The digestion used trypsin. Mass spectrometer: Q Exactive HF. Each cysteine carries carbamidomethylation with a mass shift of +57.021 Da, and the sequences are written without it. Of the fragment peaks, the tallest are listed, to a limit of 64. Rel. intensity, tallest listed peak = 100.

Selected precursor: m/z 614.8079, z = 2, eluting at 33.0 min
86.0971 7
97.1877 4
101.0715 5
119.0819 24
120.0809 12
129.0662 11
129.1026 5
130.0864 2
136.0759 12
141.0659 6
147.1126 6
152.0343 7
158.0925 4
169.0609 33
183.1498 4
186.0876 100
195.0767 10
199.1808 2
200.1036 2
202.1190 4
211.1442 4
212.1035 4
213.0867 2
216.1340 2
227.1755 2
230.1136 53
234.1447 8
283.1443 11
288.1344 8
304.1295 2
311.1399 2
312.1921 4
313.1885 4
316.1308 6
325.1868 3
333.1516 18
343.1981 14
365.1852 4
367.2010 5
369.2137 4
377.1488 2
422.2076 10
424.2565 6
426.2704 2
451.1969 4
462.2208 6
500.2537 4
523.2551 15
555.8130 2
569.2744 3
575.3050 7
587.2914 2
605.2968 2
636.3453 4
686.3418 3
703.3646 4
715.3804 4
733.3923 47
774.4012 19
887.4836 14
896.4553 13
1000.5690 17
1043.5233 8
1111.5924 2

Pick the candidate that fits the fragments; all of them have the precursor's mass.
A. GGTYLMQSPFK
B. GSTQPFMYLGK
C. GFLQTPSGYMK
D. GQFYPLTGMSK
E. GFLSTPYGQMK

Answer D: GQFYPLTGMSK. Totals of matched b and y ions: 1 for A, 1 for B, 1 for C, 11 for D and 1 for E.

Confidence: 99%
Peak labels:
* 86.0971 = imm L/I
* 101.0715 = imm Q
* 120.0809 = imm F
* 129.1026 = y1-H2O
* 130.0864 = y1-NH3
* 136.0759 = imm Y
* 147.1126 = y1
* 158.0925 = a2
* 169.0609 = b2-NH3
* 183.1498 = int. PL-CO
* 186.0876 = b2
* 211.1442 = int. PL
* 216.1340 = y2-H2O
* 234.1447 = y2
* 283.1443 = int. FY-CO
* 311.1399 = int. FY
* 312.1921 = int. PLT
* 316.1308 = b3-NH3
* 365.1852 = y3
* 367.2010 = y7++
* 369.2137 = int. PLTG
* 377.1488 = int. TGMS
* 422.2076 = y4
* 500.2537 = int. PLTGM
* 523.2551 = y5
* 636.3453 = y6
* 715.3804 = y7-H2O
* 733.3923 = y7
* 896.4553 = y8
* 1043.5233 = y9
Probable co-eluting peptide: TQLLAQLEGEK/2 at m/z 615.34, with b2 230.1136, b3 343.1981, y4 462.2208, y5 575.3050, y6 703.3646, y7 774.4012, y8 887.4836, y9 1000.5690